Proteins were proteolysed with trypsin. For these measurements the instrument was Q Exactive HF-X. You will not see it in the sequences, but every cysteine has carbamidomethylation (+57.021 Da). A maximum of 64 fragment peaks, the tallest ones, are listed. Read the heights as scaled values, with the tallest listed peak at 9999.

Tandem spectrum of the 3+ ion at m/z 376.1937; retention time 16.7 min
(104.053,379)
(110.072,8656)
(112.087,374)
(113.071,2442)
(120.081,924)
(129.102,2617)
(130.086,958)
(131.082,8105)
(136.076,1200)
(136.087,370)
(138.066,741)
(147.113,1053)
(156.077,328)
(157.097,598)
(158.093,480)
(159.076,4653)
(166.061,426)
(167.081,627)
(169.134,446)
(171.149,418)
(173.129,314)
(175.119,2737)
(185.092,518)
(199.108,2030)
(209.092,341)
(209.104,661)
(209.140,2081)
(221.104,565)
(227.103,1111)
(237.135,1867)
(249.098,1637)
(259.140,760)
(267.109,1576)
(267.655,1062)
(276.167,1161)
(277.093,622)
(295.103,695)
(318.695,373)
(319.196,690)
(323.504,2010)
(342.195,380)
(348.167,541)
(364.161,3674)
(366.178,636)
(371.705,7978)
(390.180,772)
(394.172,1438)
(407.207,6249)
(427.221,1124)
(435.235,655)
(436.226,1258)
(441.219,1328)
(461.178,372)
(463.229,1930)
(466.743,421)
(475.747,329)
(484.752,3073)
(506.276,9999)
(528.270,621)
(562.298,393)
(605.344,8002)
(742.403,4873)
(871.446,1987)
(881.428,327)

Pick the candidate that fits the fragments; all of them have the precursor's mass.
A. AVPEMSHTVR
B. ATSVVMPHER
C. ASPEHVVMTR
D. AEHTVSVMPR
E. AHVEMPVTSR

C
b and y ions that find a matching peak: 2 for A, 3 for B, 12 for C, 2 for D and 3 for E.

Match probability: 0.99
Peaks accounted for:
104.05: imm. M
110.07: imm. H
112.09: imm. R-NH3
131.08: a2
157.10: int SP-CO
158.09: y1-NH3
159.08: b2
167.08: int SP-H2O
175.12: y1
185.09: int SP
199.11: int PE-CO
209.09: int PE-H2O
209.14: int HV-CO
227.10: int PE
237.14: int HV
249.10: int EH-H2O
259.14: y2-NH3
267.11: int EH
276.17: y2
323.50: y8³⁺
348.17: int EHV-H2O
364.16: int PEH
366.18: int EHV
371.71: y6²⁺
390.18: y3-NH3
407.21: y3
427.22: y7-H2O²⁺
436.23: y7²⁺
463.23: int PEHV
475.75: y8-H2O²⁺
484.75: y8²⁺
506.28: y4
528.27: y9²⁺
562.30: int PEHVV
605.34: y5
742.40: y6
871.45: y7